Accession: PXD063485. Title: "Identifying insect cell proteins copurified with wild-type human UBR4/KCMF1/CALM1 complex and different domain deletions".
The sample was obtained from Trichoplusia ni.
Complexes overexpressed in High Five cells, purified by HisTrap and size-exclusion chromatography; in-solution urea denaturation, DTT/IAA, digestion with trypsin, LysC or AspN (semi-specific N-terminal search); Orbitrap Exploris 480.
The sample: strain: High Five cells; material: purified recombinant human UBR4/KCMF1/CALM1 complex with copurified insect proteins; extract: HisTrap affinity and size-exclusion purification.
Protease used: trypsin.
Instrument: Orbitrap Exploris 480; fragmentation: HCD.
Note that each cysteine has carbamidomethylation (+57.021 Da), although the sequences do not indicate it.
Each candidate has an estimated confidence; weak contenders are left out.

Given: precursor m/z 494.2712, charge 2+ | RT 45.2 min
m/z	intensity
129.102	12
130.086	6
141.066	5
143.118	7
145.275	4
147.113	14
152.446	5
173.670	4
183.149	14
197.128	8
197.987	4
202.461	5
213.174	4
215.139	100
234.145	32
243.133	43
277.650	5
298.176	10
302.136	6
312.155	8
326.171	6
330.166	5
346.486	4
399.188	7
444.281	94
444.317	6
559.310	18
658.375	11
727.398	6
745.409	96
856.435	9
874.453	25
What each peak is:
ion	m/z
y1	147.11
y2	234.15
y4	444.28
y5	559.31
y6	658.38
y7	745.41
y8	874.45
b2	243.13
b3	330.17
y1-H2O	129.10
y1-NH3	130.09
y7-H2O	727.40
y8-H2O	856.44
b3-H2O	312.16
a2	215.14
int. PIS	298.18
int. SVD	302.14
int. DPI	326.17
int. SVDP	399.19
Matches: {"LESVDPISK": 0.99}
PTMs: none
Theoretical neutral mass: 986.5284 Da
Matched intensity: 87%
Bond coverage: 7 of 8
Protein's organism: Trichoplusia ni
Residues the ladder does not order: P6-I7